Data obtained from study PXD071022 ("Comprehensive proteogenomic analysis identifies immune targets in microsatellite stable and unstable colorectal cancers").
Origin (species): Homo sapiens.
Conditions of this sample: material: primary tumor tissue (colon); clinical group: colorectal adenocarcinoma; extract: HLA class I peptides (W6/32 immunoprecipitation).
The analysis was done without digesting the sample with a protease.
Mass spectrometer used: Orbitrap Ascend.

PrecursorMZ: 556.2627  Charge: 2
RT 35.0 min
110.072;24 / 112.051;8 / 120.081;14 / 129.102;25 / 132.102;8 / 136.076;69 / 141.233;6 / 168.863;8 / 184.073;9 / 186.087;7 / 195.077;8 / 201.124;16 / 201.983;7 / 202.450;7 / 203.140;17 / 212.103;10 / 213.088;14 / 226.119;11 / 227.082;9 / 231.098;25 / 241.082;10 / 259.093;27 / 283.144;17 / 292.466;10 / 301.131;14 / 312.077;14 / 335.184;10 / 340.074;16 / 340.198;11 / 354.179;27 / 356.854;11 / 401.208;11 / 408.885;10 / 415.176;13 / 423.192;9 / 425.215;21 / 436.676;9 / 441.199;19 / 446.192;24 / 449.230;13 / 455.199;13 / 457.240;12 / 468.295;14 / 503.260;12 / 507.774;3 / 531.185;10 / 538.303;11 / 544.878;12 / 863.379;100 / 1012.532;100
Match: EEVNHYHAL (firm)
Mods: none; Molecular formula: C49H70N14O16; Precursor mass error: +1.3 ppm; Intensity explained: 29%; From protein: 2-acylglycerol O-acyltransferase 3 (MOGAT3, Q86VF5); Residues: 306-314; Residues the ladder does not order: V3-H5
Assignments: 136.076: immonium Y, 259.093: b2, 231.098: a2, 110.072: immonium H, 446.192: b7-18^2, 203.140: y2, 455.199: b7^2, 415.176: internal-NHY, 503.260: y4, 340.198: y3, 241.082: b2-18, 132.102: y1